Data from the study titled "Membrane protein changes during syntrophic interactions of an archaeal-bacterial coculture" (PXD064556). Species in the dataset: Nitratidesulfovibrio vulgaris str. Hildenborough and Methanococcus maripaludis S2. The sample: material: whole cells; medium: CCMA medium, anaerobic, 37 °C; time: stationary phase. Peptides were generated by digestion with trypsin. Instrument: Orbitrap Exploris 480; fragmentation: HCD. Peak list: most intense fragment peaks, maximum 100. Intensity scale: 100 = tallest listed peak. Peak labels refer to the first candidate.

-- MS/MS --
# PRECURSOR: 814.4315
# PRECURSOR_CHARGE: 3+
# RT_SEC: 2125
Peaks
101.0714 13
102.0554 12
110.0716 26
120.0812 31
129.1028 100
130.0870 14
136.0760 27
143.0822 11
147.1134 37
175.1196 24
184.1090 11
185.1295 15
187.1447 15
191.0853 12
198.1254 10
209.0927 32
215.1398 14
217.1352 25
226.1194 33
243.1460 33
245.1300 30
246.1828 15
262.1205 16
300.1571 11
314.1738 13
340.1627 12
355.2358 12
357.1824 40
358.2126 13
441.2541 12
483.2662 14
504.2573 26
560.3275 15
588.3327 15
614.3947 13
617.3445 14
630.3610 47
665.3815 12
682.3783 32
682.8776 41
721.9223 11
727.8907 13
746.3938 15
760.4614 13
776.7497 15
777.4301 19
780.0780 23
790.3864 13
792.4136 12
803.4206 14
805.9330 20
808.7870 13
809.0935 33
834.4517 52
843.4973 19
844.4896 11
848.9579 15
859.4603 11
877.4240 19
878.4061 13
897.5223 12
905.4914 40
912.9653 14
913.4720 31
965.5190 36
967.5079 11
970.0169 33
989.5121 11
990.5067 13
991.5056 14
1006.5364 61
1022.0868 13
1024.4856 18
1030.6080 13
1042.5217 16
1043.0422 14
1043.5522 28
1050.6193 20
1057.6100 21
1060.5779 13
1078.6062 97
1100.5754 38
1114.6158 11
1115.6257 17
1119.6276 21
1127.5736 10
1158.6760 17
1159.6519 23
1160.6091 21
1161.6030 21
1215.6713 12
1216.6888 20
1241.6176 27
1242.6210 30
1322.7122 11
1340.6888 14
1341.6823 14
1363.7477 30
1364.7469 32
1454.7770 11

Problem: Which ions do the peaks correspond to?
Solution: 129.1028 (y1-18); 147.1134 (y1); 243.1460 (b2); 226.1194 (b2-17); 120.0812 (immonium F); 1242.6210 (y11 13C); 1043.5522 (y18^2 13C); 1241.6176 (y11); 110.0716 (immonium H); 504.2573 (b4); 246.1828 (y2); 746.3938 (b6); 1341.6823 (y12 13C); 1340.6888 (y12); 1043.0422 (y18^2); 130.0870 (y1-17); 617.3445 (b5); 912.9653 (y16^2); 760.4614 (y7); 897.5223 (y8); 340.1627 (b3-17); 102.0554 (immonium E); 859.4603 (b7); 1127.5736 (y10)

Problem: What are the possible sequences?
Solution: NKNFIELELVNDDHSLSNLVK
Conf.: 0.99
Alternative assignments: nothing close
Another precursor seems to contribute: EAQAAGRPALIPFLTAGFPTKER (3+), giving 175.1196 (y1); 630.3610 (y5); 777.4301 (y6); 834.4517 (y7); 905.4914 (y8); 965.5190 (b10); 1006.5364 (y9); 1078.6062 (b11); 1119.6276 (y10); 1363.7477 (y12)